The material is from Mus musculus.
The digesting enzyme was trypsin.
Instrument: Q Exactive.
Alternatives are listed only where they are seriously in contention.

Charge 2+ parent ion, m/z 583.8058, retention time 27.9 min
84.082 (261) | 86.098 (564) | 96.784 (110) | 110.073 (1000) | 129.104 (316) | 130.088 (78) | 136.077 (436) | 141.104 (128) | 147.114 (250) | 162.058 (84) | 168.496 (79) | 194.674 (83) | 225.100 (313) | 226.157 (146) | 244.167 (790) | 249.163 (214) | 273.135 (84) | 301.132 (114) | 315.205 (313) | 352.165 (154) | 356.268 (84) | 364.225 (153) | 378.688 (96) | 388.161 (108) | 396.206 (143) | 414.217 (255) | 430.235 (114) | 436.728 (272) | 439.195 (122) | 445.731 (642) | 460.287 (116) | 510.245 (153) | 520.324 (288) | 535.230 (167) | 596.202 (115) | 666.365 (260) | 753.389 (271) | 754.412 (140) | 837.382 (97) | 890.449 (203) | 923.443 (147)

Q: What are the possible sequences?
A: IYHSHVDAPK - almost certain

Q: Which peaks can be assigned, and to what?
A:
Imm-H 110.073
y2 244.167
y8++ 445.731
Imm-L/I 86.098
Imm-Y 136.077
y1-H2O 129.104
int(HS) 225.100
y3 315.205
y8-H2O++ 436.728
y7 753.389
Imm-K-NH3 84.082
y6 666.365
b3 414.217
y1 147.114
a2 249.163
y8 890.449
int(HVD) 352.165
b8 923.443
y2-H2O 226.157
b3-H2O 396.206
int(SHVD) 439.195
int(YH) 301.132
y4 430.235
int(YH-CO) 273.135
y1-NH3 130.088

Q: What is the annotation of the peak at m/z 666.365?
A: m/z: 666.365 | Ion: y6 | Description: the last 6 residues (HVDAPK), charge 1+